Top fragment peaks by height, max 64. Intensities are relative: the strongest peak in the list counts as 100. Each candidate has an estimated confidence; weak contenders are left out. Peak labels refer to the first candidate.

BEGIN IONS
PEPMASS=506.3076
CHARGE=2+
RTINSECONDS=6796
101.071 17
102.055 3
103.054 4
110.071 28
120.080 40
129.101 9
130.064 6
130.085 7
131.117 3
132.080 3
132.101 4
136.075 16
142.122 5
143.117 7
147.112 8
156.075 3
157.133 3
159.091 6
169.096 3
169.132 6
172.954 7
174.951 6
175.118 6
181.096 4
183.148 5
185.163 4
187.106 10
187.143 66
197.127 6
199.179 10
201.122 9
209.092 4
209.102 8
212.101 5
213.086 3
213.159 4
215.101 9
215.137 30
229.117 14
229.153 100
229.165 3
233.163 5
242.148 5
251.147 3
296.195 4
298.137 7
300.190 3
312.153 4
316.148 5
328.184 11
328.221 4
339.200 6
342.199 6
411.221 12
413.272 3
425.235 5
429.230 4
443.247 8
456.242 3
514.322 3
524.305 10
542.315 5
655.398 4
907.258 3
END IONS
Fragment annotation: 101.07 = imm(Q), 132.10 = y(1), 187.14 = a(2), 197.13 = b(2)-H2O, 215.14 = b(2), 229.15 = y(2), 328.18 = int IDV, 328.22 = b(3), 339.20 = y(3)-H2O, 342.20 = int LID, 425.24 = b(4)-H2O, 443.25 = b(4), 456.24 = int DVLQ, 514.32 = a(5), 524.31 = b(5)-H2O, 542.32 = b(5), 655.40 = b(6)
Assignment: TLIDVLQPL (prob. 99%)
Modified residues: none; Formula: C47H82N10O14; Calculated mass: 1010.6012 Da; Matched intensity: 47%; Bond coverage: 7 of 8; Neutral mass: 1010.601 Da; Cleavage: one end was not made by the enzyme; Order taken from the database: T1-L2

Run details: The protease used was trypsin. Data were collected with HCD fragmentation on Q Exactive.